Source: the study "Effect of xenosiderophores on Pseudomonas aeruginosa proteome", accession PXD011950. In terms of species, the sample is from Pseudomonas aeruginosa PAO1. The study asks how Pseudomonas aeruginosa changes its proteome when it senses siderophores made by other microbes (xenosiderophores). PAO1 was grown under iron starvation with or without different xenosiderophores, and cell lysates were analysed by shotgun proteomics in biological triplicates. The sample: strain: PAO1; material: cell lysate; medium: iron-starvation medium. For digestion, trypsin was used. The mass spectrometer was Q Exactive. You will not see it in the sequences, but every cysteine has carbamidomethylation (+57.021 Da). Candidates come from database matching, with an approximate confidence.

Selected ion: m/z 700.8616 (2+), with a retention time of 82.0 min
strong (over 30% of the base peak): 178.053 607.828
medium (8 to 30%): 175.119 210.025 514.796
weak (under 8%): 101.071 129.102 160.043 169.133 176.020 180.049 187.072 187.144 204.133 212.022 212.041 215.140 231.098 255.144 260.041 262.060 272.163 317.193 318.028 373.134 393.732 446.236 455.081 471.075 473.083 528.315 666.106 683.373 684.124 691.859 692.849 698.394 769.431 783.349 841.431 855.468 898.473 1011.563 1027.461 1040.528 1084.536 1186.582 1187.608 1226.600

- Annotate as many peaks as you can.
  175.119  y1 +R
317.193  y3 +AA
446.236  y4 +E
393.732  y7++ +ALR
514.796  y9++ +LE
607.828  y11++ +AD
187.072  b2 +AD
373.134  b4 +AD
1084.536  b10
1226.600  b12 +AA
698.394  y6-NH3
769.431  y7-NH3
898.473  y8-NH3
1011.563  y9-NH3
691.859  parent-H2O++

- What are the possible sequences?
  ADADLEALREAAR [0.99]

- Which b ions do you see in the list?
  b2, b4, b10 and b12.

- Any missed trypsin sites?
  The enzyme failed to cut after R9, giving a count of 1.

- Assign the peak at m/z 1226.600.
  The peak at m/z 1226.600 is b12: the first 12 residues (ADADLEALREAA), charge 1+.